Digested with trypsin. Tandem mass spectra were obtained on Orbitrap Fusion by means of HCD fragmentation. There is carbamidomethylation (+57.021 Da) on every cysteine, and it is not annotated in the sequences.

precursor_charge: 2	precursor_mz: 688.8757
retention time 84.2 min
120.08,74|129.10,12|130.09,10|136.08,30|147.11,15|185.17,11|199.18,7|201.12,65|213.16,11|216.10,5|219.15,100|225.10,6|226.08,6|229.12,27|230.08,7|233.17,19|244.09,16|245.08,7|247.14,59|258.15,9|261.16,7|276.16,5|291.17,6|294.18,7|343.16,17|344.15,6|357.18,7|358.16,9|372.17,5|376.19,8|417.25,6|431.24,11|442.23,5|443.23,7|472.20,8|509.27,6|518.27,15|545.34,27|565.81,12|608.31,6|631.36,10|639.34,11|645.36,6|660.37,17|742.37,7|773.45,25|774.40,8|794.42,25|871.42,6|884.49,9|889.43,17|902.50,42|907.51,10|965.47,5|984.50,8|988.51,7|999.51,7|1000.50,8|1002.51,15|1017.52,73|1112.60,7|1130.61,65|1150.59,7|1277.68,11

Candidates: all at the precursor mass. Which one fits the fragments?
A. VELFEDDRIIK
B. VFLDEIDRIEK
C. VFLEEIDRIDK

Answer: B (VFLDEIDRIEK). b and y ions that find a matching peak: 5 for A, 14 for B and 9 for C.

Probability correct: 99%
Peak labels:
219.15,a2
120.08,immonium F
1017.52,y8
1130.61,y9
247.14,b2
902.50,y7
545.34,y4
773.45,y6
233.17,int. FL-CO
660.37,y5
147.11,y1
565.81,y9++
129.10,y1-H2O
639.34,y10++
1277.68,y10
130.09,y1-NH3
358.16,int. LDE
884.49,y7-H2O
258.15,y2-H2O
1000.50,y8-NH3
376.19,int. FLD
443.23,y7-NH3++
1112.60,y9-H2O
245.08,int. DE
261.16,int. FL
999.51,y8-H2O
988.51,b8
509.27,y8++
276.16,y2
Probably co-isolated: DINEIYISHFK (2+), giving b2 229.12, y2 294.18, b3 343.16, y3 431.24, b4 472.20, y4 518.27, y5 631.36, y6 794.42, y7 907.51, y9 1150.59